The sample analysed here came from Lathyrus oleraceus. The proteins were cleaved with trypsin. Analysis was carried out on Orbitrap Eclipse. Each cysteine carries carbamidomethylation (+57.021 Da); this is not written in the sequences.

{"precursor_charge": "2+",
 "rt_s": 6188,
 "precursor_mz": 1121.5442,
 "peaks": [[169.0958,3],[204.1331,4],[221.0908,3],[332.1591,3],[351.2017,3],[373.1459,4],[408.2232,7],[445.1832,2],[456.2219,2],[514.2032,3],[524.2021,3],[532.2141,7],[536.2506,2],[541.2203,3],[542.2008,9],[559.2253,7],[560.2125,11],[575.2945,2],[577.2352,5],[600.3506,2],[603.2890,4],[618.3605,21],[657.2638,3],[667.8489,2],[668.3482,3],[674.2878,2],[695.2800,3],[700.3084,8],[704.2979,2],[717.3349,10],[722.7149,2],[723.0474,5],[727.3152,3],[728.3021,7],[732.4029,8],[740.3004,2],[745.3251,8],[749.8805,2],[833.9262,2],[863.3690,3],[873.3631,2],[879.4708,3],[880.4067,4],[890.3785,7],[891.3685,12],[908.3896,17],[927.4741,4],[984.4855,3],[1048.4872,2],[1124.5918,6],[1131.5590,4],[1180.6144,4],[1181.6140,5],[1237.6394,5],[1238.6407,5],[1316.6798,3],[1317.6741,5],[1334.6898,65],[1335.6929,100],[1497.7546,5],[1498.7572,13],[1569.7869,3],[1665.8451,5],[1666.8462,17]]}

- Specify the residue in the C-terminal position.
  Lysine [K].

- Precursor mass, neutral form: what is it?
  The value is 2241.074 Da, the product of (m/z − 1.00728) and 2.

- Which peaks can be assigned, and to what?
  204.1331 [y2 +GK]; 351.2017 [y3 +F]; 408.2232 [y4 +G]; 618.3605 [y6 +PL]; 732.4029 [y7 +N]; 879.4708 [y8 +F]; 1180.6144 [y11 +GPF]; 1237.6394 [y12 +G]; 1334.6898 [y13 +P]; 667.8489 [y13^2+]; 1497.7546 [y14 +Y]; 1665.8451 [y16 +PA]; 577.2352 [b7]; 674.2878 [b8 +P]; 745.3251 [b9 +A]; 908.3896 [b10 +Y]; 445.1832 [b6-H2O]; 559.2253 [b7-H2O]; 560.2125 [b7-NH3]; 657.2638 [b8-NH3]; 727.3152 [b9-H2O]; 728.3021 [b9-NH3]; 890.3785 [b10-H2O]; 891.3685 [b10-NH3]; 717.3349 [a9]; 169.0958 [internal PA]; 332.1591 [internal PAY]; 456.2219 [internal PGGPF]; 603.2890 [internal PFFNP]; 668.3482 [y13^2+ iso1]; 1181.6140 [y11 iso1]; 1238.6407 [y12 iso1]; 1335.6929 [y13 iso1]

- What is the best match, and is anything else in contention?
  GFGGSGNPAYPGGPFFNPLGFGK (very high)

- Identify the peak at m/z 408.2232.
  That peak, m/z 408.2232, is y4: the last 4 residues (GFGK), charge 1+.

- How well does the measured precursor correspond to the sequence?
  The expected m/z is 1121.5394, making the error +4.2 ppm.

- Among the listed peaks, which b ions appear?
  b7, b8, b9 and b10.

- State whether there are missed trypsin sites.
  The peptide contains none.